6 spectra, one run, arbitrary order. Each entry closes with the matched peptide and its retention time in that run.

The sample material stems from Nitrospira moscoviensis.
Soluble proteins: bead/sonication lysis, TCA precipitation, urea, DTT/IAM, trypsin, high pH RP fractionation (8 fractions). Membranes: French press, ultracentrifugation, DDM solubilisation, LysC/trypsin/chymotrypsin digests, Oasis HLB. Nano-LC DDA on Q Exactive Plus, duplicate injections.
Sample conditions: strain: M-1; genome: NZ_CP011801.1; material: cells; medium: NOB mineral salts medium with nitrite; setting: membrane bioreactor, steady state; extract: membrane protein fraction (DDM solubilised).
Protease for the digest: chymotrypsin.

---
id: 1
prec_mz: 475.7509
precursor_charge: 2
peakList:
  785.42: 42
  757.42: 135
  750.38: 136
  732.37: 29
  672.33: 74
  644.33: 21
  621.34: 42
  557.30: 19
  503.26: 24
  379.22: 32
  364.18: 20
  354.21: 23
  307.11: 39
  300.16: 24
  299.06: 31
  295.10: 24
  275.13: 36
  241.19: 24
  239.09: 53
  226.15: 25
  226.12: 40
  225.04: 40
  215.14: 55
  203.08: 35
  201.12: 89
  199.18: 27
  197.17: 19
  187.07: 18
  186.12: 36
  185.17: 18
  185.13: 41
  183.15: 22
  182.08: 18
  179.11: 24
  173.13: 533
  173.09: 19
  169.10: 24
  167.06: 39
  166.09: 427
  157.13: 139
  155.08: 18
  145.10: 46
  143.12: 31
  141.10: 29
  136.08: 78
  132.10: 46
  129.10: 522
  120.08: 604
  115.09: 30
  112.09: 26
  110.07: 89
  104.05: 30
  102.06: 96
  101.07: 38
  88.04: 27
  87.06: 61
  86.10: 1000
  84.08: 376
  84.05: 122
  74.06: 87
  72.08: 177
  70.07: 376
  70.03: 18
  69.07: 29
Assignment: SLEREGLF
Confidence: fairly confident, 95%
Fragment ions:
| m/z | ion |
|---|---|
| 86.10 | imm(L/I) |
| 120.08 | imm(F) |
| 173.13 | a2 |
| 166.09 | y1 |
| 750.38 | y6 |
| 757.42 | a7 |
| 84.05 | imm(E-H2O) |
| 102.06 | imm(E) |
| 201.12 | b2 |
| 672.33 | b6 |
| 785.42 | b7 |
| 621.34 | y5 |
| 732.37 | y6-H2O |
| 112.09 | imm(R-NH3) |
| 300.16 | int. EGL |
| 644.33 | a6 |
| 187.07 | int. EG |
Elution time: 21.2 minutes

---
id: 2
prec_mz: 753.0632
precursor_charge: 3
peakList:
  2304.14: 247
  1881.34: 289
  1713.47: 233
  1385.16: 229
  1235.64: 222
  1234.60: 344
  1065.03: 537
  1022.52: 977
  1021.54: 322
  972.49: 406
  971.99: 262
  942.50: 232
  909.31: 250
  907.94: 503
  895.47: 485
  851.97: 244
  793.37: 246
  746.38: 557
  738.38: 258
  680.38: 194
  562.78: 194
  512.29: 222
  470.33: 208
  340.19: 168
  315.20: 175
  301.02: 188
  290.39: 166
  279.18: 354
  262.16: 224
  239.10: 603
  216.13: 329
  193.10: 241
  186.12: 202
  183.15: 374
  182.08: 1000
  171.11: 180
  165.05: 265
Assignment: KSVKGHETRPDGRAIAVDTGY
Confidence: confident, 99%
Fragment ions:
| m/z | ion |
|---|---|
| 182.08 | y1 |
| 1022.52 | y10 |
| 239.10 | y2 |
| 746.38 | y14 2+ |
| 1065.03 | y20 2+ |
| 907.94 | y17 2+ |
| 972.49 | y18 2+ isotope |
| 1234.60 | y12 |
| 216.13 | b2 |
| 1021.54 | y19 2+ |
| 971.99 | y18 2+ |
| 738.38 | y7 |
| 1235.64 | b11 |
| 512.29 | b9 2+ |
| 186.12 | int. KG |
| 171.11 | int. AV |
| 315.20 | b3 |
Elution time: 13.1 minutes

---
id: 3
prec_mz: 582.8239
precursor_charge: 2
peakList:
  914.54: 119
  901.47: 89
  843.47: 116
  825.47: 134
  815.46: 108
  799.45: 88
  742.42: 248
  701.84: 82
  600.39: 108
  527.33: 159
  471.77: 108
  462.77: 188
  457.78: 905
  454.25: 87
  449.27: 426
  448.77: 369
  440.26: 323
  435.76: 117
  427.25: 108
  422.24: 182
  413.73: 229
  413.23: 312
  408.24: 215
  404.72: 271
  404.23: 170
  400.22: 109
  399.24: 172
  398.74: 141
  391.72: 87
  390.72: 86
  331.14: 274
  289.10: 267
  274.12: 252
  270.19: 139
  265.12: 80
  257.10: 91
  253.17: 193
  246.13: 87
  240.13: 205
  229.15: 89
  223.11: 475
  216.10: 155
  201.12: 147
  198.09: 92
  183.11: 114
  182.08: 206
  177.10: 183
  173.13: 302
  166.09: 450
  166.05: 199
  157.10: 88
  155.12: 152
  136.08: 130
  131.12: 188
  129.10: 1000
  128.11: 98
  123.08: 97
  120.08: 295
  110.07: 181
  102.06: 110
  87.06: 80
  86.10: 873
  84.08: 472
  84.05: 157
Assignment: LREKTNTVGF
Confidence: confident, 99%
Fragment ions:
| m/z | ion |
|---|---|
| 86.10 | imm(L/I) |
| 223.11 | y2 |
| 84.08 | imm(K-NH3) |
| 166.09 | y1 |
| 413.23 | b7-H2O 2+ |
| 120.08 | imm(F) |
| 742.42 | b6 |
| 413.73 | b7-NH3 2+ |
| 253.17 | b2-NH3 |
| 462.77 | b8-H2O 2+ |
| 422.24 | b7 2+ |
| 399.24 | b3 |
| 527.33 | b4 |
| 84.05 | imm(E-H2O) |
| 270.19 | b2 |
| 825.47 | b7-H2O |
| 843.47 | b7 |
| 102.06 | imm(E) |
| 471.77 | b8 2+ |
| 87.06 | imm(N) |
Elution time: 11.2 minutes

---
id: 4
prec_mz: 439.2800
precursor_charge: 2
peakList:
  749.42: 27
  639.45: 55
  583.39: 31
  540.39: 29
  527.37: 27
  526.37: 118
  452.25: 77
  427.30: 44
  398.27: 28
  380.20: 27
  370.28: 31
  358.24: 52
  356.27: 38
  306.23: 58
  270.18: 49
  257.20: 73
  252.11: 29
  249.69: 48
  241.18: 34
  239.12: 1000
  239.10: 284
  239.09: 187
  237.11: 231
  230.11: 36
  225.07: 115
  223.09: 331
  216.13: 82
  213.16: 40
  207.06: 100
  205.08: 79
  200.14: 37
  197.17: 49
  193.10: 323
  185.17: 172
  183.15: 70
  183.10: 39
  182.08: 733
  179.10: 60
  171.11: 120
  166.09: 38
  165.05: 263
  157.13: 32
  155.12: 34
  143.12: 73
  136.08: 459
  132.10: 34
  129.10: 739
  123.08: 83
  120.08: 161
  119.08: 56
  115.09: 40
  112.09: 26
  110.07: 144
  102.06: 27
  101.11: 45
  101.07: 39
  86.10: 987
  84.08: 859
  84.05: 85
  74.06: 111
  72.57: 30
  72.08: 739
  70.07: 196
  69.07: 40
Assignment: KKVAVIGY
Confidence: confident, 99%
Fragment ions:
| m/z | ion |
|---|---|
| 86.10 | imm(L/I) |
| 84.08 | imm(K-NH3) |
| 72.08 | imm(V) |
| 182.08 | y1 |
| 136.08 | imm(Y) |
| 239.10 | y2 |
| 526.37 | b5 |
| 257.20 | b2 |
| 639.45 | b6 |
| 270.18 | int. VAV |
| 101.11 | a1 |
| 427.30 | b4 |
| 356.27 | b3 |
Elution time: 10.8 minutes

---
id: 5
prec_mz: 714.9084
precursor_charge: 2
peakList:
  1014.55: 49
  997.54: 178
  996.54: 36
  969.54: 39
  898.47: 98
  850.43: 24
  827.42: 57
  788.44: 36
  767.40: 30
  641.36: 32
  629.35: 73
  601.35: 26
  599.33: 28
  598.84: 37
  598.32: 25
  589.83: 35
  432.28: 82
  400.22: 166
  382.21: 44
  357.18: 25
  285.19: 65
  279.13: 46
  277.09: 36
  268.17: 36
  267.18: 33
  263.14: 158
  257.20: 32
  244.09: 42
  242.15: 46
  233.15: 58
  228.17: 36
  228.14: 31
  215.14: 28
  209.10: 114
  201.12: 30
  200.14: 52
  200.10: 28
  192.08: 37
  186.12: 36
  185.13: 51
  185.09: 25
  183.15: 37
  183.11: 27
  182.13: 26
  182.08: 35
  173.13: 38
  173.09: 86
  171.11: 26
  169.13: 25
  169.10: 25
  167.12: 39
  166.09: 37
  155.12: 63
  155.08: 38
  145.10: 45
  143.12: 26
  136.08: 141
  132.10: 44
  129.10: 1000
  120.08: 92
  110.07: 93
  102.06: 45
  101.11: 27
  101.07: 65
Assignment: KGVN[+0.9840]QLADAVKATL
Confidence: confident, 98%
Fragment ions:
| m/z | ion |
|---|---|
| 997.54 | b10 |
| 400.22 | b4 |
| 898.47 | b9 |
| 432.28 | y4 |
| 101.07 | imm(Q) |
| 285.19 | b3 |
| 233.15 | y2 |
| 827.42 | b8 |
| 132.10 | y1 |
| 382.21 | b4-H2O |
| 969.54 | a10 |
| 598.84 | b12 2+ |
| 186.12 | b2 |
| 268.17 | b3-NH3 |
| 589.83 | b12-H2O 2+ |
| 267.18 | b3-H2O |
| 257.20 | a3 |
| 641.36 | b6 |
| 215.14 | y2-H2O |
| 101.11 | a1 |
| 357.18 | int. N[+0.9840]QL |
| 169.10 | b2-NH3 |
Elution time: 25.5 minutes

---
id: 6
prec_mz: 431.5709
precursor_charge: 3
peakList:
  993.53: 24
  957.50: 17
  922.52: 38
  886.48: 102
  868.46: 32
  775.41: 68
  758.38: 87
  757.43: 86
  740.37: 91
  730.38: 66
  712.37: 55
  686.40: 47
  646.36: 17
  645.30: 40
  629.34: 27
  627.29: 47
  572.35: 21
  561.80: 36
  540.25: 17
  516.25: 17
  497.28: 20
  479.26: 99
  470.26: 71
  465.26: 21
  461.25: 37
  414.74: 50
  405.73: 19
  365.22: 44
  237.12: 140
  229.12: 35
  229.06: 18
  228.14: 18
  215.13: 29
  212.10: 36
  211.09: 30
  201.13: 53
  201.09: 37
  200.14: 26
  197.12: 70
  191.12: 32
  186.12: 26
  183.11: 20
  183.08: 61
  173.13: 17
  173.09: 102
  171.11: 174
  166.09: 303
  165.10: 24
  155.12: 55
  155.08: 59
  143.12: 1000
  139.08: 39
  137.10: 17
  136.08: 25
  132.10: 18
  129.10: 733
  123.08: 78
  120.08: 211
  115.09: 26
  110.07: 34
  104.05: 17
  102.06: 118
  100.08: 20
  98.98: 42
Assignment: AVEANSRSIKAF
Confidence: confident, 99%
Fragment ions:
| m/z | ion |
|---|---|
| 143.12 | a2 |
| 166.09 | y1 |
| 120.08 | imm(F) |
| 171.11 | b2 |
| 237.12 | y2 |
| 102.06 | imm(E) |
| 365.22 | y3 |
| 922.52 | y8 |
| 561.80 | y10 2+ |
| 183.11 | y3 2+ |
| 497.28 | y9 2+ |
Elution time: 13.7 minutes